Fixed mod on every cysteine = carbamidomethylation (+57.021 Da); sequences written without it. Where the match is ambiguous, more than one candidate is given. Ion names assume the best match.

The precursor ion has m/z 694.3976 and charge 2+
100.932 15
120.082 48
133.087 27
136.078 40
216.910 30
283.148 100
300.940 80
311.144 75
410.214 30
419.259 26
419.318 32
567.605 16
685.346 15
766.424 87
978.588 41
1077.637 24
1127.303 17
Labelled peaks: 120.08 = F immonium, 136.08 = Y immonium, 283.15 = a2, 311.14 = b2, 410.21 = b3, 766.42 = y6, 1077.64 = y9
Top hit: YFVIVPFFEVK
How sure: 0.90
Close rivals: none
Modifications: none
Intensity explained: 57%
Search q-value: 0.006
Source protein: Putative membrane protease (yhaJ, A0A1D2JT79)
Residues the ladder does not order: Y1-F2, I4-V5, P6-K11

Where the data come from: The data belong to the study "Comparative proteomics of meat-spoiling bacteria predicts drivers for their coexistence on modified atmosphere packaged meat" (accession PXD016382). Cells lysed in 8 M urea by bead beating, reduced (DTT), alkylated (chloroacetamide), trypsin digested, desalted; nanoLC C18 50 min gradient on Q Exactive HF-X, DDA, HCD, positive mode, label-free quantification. The sample: material: bacterial cells; medium: meat simulation medium; time: exponential growth phase. Digestion: trypsin. Peptides were fragmented with HCD and the spectra were recorded on Q Exactive HF-X.